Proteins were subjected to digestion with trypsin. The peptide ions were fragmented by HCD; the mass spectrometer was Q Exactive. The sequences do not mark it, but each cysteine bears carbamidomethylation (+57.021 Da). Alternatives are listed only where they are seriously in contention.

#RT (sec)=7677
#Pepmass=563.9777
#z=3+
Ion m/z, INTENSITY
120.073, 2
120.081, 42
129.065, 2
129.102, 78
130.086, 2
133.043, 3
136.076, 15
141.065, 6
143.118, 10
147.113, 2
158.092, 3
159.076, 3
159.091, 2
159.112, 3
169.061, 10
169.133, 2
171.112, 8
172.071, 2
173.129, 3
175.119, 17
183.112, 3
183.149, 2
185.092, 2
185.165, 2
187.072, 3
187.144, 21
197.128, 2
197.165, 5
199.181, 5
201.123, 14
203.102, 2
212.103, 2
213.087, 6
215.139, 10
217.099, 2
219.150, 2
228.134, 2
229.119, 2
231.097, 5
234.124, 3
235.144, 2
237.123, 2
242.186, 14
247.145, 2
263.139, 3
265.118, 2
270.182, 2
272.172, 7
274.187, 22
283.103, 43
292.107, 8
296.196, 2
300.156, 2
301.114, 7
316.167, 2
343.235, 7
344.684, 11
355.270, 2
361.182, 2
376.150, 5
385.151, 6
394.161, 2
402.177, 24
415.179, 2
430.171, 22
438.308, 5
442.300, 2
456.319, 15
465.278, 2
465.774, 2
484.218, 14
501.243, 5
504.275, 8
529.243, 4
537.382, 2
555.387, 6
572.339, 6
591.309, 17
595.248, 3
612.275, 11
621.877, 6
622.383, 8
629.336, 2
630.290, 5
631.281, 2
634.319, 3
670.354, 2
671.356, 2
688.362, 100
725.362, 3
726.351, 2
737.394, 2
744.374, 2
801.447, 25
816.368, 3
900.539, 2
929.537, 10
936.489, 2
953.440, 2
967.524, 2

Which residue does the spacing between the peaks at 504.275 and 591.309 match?
That is a gap of 87.034, so it matches serine (S) (residue mass 87.032).

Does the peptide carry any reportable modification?
Nope.

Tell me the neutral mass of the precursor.
Neutral mass: 1688.911 Da; formula: (m/z − 1.00728) × 3.

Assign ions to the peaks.
y1 +R = 175.12, y2 +V = 274.19, y4 +TE = 504.28, y5 +S = 591.31, y6 +P = 688.36, y6^2+ = 344.68, y7 +L = 801.45, y8 +K = 929.54, y8^2+ = 465.28, y10^2+ +TL = 572.34, y11^2+ +V = 621.88, b2 +EG = 187.07, b3 +N = 301.11, y1-NH3 = 158.09, y6-H2O = 670.35, b2-H2O = 169.06, b3-H2O = 283.10, b4-H2O = 430.17, b5-H2O = 529.24, b6-H2O = 630.29, a2 = 159.08, int(GN) = 172.07, int(VT-CO) = 173.13, int(VT-H2O) = 183.11, int(PS) = 185.09, int(TL-CO) = 187.14, int(TL-H2O) = 197.13, int(VT) = 201.12, int(TE-CO) = 203.10, int(TE-H2O) = 213.09, int(TL) = 215.14, int(FV-CO) = 219.15, int(EV) = 229.12, int(TE) = 231.10, int(LK) = 242.19, int(FV) = 247.15, int(TLK) = 343.24, int(LKL) = 355.27, int(PSTE) = 415.18, int(VTLK) = 442.30, int(TLKL) = 456.32, imm F = 120.08, y11^2+ 13C = 622.38

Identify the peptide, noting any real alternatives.
EGNFVTLKLPSTEVR
Conf.: 0.99

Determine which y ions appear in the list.
y1, y2, y4, y5, y6, y7, y8, y10 and y11.

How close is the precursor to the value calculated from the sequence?
The theoretical value, m/z 563.9772, yields a relative error of +0.9 ppm.

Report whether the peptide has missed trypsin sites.
The chain stayed uncut after K8, which makes 1.

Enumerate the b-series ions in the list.
b2 and b3.